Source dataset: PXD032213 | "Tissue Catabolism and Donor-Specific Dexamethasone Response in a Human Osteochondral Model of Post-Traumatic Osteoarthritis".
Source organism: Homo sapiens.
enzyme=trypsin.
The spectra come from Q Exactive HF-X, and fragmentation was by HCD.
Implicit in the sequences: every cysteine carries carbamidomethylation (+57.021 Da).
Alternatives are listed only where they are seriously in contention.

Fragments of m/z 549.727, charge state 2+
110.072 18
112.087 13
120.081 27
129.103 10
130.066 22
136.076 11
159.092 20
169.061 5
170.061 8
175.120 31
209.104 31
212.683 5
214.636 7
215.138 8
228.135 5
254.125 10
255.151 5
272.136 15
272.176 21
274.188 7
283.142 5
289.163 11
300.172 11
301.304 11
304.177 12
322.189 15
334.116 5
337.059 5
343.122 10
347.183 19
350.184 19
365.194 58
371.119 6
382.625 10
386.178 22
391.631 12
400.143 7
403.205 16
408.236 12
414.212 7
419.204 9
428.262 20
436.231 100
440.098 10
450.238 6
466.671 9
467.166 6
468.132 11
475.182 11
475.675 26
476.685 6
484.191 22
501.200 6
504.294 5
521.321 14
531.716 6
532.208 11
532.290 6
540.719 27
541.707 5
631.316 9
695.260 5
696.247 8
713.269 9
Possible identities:
- CWYEGNNR (confidence 90%)
Modifications: only the fixed ones
Chemical formula: C46H63N15O15S
Protein: Single-strand DNA endonuclease ASTE1 (ASTE1, Q2TB18)
Species: Homo sapiens
Observed mass: 1097.439 Da
Fragment annotation:
ion	m/z
y(1)	175.120
precursor-H2O^2	540.719
y(3)-NH3	386.178
imm W	159.092
y(3)	403.205
y(2)-NH3	272.136
imm R-NH3	112.087
y(2)	289.163
imm Y	136.076
b(5)	696.247